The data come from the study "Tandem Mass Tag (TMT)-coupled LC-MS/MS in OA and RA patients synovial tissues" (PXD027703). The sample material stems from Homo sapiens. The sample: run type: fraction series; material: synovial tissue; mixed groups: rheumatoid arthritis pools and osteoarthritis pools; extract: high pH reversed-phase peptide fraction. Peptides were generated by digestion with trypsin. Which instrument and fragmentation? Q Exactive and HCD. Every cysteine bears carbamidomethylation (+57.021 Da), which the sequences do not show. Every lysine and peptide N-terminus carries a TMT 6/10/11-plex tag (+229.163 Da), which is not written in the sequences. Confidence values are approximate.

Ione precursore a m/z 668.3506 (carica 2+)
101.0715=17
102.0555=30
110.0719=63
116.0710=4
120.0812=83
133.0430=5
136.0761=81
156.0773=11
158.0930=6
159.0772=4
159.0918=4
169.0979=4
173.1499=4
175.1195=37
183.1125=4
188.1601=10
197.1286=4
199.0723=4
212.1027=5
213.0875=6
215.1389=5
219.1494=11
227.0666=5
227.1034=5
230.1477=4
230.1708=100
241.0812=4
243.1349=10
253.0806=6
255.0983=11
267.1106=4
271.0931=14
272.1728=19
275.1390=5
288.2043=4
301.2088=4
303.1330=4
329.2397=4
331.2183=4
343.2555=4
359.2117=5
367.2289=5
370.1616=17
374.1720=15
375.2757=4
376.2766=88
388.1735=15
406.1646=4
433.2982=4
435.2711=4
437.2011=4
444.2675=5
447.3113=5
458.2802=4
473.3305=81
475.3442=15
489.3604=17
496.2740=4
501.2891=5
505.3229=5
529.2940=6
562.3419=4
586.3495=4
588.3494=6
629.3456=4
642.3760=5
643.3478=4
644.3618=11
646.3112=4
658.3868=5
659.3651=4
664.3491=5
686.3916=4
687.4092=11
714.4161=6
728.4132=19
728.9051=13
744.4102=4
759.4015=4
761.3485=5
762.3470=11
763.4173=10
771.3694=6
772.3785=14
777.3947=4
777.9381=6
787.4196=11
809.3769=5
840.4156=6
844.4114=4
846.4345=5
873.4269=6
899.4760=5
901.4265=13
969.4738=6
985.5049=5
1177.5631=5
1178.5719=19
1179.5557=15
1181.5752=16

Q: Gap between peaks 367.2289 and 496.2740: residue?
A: A difference of 129.0451 is observed; it matches glutamate (E), residue mass 129.0426.

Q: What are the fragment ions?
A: [(102.0555, "immonium E"), (110.0719, "immonium H"), (120.0812, "immonium F"), (158.0930, "y1-NH3"), (175.1195, "y1"), (230.1708, "intact tag"), (367.2289, "b1"), (406.1646, "int(EFE)"), (435.2711, "y3"), (496.2740, "b2"), (643.3478, "b3"), (772.3785, "b4"), (840.4156, "y6"), (873.4269, "a5"), (901.4265, "b5"), (969.4738, "y7")]

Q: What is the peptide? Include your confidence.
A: HEFEELFR (prob. 0.98)

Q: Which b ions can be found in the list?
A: b1, b2, b3, b4 and b5.